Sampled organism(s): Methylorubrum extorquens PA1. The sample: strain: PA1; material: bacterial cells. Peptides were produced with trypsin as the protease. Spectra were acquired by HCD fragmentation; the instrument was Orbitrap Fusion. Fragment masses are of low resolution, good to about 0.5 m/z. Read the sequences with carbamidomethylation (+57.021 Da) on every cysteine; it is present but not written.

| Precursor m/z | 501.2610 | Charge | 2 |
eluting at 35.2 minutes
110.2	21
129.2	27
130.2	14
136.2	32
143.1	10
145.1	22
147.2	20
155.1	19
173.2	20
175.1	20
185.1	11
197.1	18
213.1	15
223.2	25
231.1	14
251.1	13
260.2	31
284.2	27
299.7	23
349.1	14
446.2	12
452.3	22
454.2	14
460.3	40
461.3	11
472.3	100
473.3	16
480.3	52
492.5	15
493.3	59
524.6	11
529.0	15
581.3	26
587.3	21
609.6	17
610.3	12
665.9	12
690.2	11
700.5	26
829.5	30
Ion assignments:
147.2 → y1 +K
260.2 → y2 +I
472.3 → y4 +PD
587.3 → y5 +D
700.5 → y6 +L
829.5 → y7 +E
173.2 → b2 +AT
129.2 → y1-H2O
155.1 → b2-H2O
284.2 → b3-H2O
145.1 → a2
492.5 → precursor-H2O²⁺
473.3 → y4 iso1
Best hit: ATELDPDIK - near certain
Modified residues: none | Calculated mass: 1000.5077 Da | Error: -0.2 ppm | Cleavages seen: 6 of 8 | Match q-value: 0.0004 | Protein: Response regulator (BK022_11570, A0A1S1P663) | Protein positions: 66-74 | Species: Methylorubrum extorquens | Precursor neutral mass: 1000.507 Da | Order not fixed by the main ion series: A1-T2, P6-D7